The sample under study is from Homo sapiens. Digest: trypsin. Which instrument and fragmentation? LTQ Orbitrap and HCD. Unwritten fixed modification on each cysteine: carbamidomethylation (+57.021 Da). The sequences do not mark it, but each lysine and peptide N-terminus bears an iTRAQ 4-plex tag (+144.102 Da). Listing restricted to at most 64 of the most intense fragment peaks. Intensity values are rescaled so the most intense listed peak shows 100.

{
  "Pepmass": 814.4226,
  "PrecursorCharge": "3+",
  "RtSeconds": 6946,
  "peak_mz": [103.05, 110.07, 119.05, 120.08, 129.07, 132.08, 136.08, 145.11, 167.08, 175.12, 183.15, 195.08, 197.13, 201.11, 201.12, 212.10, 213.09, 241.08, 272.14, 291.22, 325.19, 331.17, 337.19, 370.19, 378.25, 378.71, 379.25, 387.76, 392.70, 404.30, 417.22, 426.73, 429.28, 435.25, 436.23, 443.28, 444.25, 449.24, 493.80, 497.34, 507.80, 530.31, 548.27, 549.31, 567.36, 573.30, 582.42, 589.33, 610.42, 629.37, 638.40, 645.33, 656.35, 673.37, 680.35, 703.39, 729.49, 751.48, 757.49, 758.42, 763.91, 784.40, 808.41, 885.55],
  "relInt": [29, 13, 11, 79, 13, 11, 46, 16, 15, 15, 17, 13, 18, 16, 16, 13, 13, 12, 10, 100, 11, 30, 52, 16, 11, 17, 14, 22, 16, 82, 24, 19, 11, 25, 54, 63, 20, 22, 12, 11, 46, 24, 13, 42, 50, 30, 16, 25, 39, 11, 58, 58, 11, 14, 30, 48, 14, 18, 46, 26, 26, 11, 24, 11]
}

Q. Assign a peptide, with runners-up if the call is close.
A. RPVLFQEYLDIDQMIFNR (confident)

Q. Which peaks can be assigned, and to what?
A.
m/z 120.08: imm(F)
m/z 136.08: imm(Y)
m/z 145.11: tag ion
m/z 175.12: y1
m/z 272.14: y2-NH3
m/z 379.25: b5++
m/z 436.23: y3
m/z 443.28: b6++
m/z 497.34: b3
m/z 507.80: b7++
m/z 549.31: y4
m/z 582.42: a4
m/z 589.33: b8++
m/z 610.42: b4
m/z 680.35: y5
m/z 703.39: b10++
m/z 729.49: a5
m/z 757.49: b5
m/z 808.41: y6
m/z 885.55: b6

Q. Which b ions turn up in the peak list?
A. b3, b4, b5, b6, b7, b8 and b10.

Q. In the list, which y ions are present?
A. y1, y3, y4, y5 and y6.

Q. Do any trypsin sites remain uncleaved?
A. Zero.